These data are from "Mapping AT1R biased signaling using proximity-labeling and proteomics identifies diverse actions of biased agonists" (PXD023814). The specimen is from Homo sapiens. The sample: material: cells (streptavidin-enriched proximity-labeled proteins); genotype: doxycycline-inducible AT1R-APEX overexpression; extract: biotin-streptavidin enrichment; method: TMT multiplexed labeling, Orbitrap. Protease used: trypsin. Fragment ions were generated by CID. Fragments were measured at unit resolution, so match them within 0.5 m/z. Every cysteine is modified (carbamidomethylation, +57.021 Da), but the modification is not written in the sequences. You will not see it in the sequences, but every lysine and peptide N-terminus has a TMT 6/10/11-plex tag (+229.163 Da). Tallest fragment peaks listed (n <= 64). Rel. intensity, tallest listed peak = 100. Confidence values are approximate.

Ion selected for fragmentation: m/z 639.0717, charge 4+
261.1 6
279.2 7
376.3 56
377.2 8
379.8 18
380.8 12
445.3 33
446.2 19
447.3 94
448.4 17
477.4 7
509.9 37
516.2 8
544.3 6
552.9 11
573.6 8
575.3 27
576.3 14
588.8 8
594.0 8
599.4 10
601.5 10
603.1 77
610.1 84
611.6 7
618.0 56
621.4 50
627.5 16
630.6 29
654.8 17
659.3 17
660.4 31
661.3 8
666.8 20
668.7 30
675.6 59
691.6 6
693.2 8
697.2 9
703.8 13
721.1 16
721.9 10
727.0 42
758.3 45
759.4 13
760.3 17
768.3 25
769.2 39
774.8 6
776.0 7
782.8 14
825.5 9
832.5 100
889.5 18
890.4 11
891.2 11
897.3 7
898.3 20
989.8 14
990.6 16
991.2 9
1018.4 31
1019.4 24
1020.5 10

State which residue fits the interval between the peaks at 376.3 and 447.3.
Gap: 71.0 | Match: alanine (A) | Residue mass: 71.0

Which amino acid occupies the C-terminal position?
K, that is, lysine.

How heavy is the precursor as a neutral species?
The expression (m/z − 1.00728) × 4 evaluates to 2552.258 Da.

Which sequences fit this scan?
{"SVNEVMEWMNNVMNAQAK": 0.99}

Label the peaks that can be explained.
- 447.3: y(2)
- 610.1: y(9)(2+)
- 675.6: y(10)(2+)
- 376.3: y(1)
- 758.3: b(5)
- 1018.4: b(7)
- 668.7: b(9)(2+)
- 575.3: y(3)
- 768.3: y(11)(2+)
- 1019.4: b(7) iso1
- 898.3: y(13)(2+)
- 889.5: b(6)
- 659.3: b(4)
- 448.4: y(2) iso1
- 990.6: y(7)
- 782.8: b(11)(2+)
- 759.4: b(5) iso1
- 552.9: y(8)(2+)
- 890.4: b(6) iso1
- 377.2: y(1) iso1
- 897.3: b(13)(2+)

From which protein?
Heat shock protein 105 kDa (HSPH1, Q92598), residues 754 to 771.

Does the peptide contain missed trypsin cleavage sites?
Missed sites: 0.